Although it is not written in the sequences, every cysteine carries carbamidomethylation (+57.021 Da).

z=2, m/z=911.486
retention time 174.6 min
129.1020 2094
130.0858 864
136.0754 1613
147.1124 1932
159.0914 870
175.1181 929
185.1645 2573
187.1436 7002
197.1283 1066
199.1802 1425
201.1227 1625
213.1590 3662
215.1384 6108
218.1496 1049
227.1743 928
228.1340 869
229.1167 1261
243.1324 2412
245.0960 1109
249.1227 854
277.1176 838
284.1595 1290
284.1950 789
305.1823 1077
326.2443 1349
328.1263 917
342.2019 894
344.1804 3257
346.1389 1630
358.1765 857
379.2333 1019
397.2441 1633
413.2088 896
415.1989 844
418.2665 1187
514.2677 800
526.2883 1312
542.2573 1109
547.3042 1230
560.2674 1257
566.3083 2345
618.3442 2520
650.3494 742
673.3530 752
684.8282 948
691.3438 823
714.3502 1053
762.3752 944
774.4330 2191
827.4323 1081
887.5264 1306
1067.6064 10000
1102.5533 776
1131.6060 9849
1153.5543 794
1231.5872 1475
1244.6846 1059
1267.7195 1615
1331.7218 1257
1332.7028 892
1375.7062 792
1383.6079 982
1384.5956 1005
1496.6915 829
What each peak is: 147.1124 = y1 +K, 218.1496 = y2 +A, 305.1823 = y3 +S, 418.2665 = y4 +L, 547.3042 = y5 +E, 618.3442 = y6 +A, 774.4330 = y8 +GV, 887.5264 = y9 +L, 1131.6060 = y11 +PM[Oxidation], 566.3083 = y11^2, 1244.6846 = y12 +L, 1331.7218 = y13 +S, 215.1384 = b2 +TL, 344.1804 = b3 +E, 129.1020 = y1-18, 130.0858 = y1-17, 201.1227 = y2-17, 1067.6064 = y11-64, 1267.7195 = y13-64, 197.1283 = b2-18, 560.2674 = b5-18, 673.3530 = b6-18, 187.1436 = a2, 228.1340 = int. GVA, 243.1324 = int. LE, 245.0960 = int. PM[Oxidation], 249.1227 = int. EF-28, 277.1176 = int. EF, 358.1765 = int. LPM[Oxidation], 415.1989 = int. PM[Oxidation]LG, 514.2677 = int. PM[Oxidation]LGV
Ranking:
1. TLEFSLPM[Oxidation]LGVAELSAK	0.99
Chemical formula: C82H136N18O26S | Monoisotopic mass: 1820.9594 Da | Intensity explained: 64% | Cleavages seen: 13 of 16 | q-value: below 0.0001 | Protein: Apolipoprotein B-100 (apoba, A0A8N7T7N7) | Measured neutral mass: 1820.957 Da

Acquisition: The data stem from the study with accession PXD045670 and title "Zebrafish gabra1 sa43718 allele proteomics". Biological source: Danio rerio. Experimental condition: material: whole brain homogenate. The enzyme used for digestion was trypsin. The mass spectrometer used for acquisition was Q Exactive.